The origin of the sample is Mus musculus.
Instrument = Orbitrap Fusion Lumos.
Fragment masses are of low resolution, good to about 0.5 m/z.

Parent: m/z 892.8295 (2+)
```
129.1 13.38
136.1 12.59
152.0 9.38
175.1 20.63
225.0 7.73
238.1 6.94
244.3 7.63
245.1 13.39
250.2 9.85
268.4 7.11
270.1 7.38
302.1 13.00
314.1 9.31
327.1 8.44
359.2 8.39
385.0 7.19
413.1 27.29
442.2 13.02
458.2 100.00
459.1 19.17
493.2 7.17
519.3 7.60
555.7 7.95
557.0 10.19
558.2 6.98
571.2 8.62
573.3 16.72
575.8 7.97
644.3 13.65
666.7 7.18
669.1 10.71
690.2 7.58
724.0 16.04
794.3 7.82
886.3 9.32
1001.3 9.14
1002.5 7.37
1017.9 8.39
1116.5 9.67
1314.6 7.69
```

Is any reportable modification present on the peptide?
Yes. Present: phosphorylation on S5.

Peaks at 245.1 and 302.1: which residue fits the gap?
The two peaks differ by 57.0; this matches glycine (G), residue mass 57.0.

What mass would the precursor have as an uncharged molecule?
It is 1783.644 Da, since (m/z − 1.00728) × 2 gives that value.

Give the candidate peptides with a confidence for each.
DEGAS[Phospho]EDDELADPADR (high, 99%)

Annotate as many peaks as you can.
175.1 -> y1, 458.2 -> y4, 573.3 -> y5, 644.3 -> y6, 886.3 -> y8, 1116.5 -> y10, 245.1 -> b2, 302.1 -> b3, 669.1 -> b6, 1314.6 -> y12-H3PO4, 442.2 -> b5-H3PO4, 571.2 -> b6-H3PO4, 459.1 -> y4 isotope

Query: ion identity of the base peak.
m/z 458.2 is identified as y4, representing the last 4 residues (PADR), charge 1+.

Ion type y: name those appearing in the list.
y1, y4, y5, y6, y8 and y10.